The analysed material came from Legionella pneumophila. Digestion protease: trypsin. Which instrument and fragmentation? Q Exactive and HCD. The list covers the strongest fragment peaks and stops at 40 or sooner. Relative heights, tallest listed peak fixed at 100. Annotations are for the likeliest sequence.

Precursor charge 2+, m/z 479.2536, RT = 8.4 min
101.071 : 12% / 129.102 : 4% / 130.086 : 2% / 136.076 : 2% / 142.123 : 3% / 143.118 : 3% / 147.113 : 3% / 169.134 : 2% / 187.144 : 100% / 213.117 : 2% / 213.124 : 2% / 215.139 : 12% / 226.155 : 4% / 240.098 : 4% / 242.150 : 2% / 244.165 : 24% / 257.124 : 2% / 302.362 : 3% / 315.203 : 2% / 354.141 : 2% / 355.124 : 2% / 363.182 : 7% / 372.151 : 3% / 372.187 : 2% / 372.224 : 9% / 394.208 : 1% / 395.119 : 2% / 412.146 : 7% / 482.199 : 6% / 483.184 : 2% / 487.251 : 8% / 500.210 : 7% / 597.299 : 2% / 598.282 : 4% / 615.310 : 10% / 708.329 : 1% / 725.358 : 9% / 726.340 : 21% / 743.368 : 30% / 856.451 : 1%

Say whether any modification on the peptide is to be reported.
No, none to report.

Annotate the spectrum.
mz,ion
147.113,y1
244.165,y2
315.203,y3
372.224,y4
487.251,y5
615.310,y6
743.368,y7
372.187,y7(2+)
856.451,y8
215.139,b2
129.102,y1-H2O
130.086,y1-NH3
226.155,y2-H2O
597.299,y6-H2O
598.282,y6-NH3
725.358,y7-H2O
726.340,y7-NH3
363.182,y7-H2O(2+)
187.144,a2
242.150,int IQ
257.124,int QQ
372.151,int QQD
101.071,Q immonium

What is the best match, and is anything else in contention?
TIQQDGAPK 99%

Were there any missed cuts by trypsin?
No missed cleavages.

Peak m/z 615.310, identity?
Peak at m/z 615.310, assigned y6: the last 6 residues (QDGAPK), charge 1+.

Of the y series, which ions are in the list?
y1, y2, y3, y4, y5, y6, y7 and y8.